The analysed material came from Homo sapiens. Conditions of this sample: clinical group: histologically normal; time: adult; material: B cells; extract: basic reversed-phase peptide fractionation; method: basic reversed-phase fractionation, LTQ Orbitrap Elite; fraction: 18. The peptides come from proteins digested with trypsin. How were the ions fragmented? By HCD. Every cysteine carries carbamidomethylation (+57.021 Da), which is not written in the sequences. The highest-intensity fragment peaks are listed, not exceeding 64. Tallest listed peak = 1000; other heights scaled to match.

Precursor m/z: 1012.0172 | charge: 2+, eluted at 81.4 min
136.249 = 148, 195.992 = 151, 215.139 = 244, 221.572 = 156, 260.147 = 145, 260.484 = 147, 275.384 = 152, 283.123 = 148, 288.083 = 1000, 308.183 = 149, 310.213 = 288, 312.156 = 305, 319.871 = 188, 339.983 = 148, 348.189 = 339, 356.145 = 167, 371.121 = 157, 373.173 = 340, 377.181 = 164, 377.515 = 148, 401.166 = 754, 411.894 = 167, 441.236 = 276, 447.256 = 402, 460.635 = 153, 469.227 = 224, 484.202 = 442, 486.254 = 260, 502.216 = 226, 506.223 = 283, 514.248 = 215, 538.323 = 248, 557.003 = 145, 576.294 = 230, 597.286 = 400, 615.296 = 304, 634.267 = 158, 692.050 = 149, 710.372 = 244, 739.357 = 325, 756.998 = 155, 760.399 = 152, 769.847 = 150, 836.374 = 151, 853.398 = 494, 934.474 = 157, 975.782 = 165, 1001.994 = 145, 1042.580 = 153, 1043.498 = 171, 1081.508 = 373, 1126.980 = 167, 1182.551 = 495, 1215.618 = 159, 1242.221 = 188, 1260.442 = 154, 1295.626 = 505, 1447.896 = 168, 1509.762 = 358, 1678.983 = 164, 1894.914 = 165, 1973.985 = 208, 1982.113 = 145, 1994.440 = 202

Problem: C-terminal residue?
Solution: K (lysine).

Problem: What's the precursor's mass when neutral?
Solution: 2022.020 Da. Working: subtract the proton mass 1.00728 from the m/z, then multiply by 2.

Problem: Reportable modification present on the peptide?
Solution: Nope.

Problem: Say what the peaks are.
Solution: 348.189 y3; 447.256 y4; 576.294 y5; 739.357 y6; 853.398 y7; 1081.508 y9; 1182.551 y10; 1295.626 y11; 1509.762 y13; 288.083 b3; 401.166 b4; 514.248 b5; 615.296 b6; 836.374 y7-NH3; 934.474 y8-H2O; 597.286 b6-H2O; 710.372 b7-H2O; 486.254 a5; 215.139 LT internal; 377.181 VNY internal; 506.223 EVNY internal

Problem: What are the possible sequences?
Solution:
- GDDILTILTEVNYEVSNK: 99%

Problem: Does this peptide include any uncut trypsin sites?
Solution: Zero.

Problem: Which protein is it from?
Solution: Caspase-8 (CASP8, Q14790), residues 436 to 453.

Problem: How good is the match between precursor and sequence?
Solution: Against the calculated m/z of 1012.0151, the error is +2.0 ppm.

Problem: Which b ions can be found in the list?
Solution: b3, b4, b5 and b6.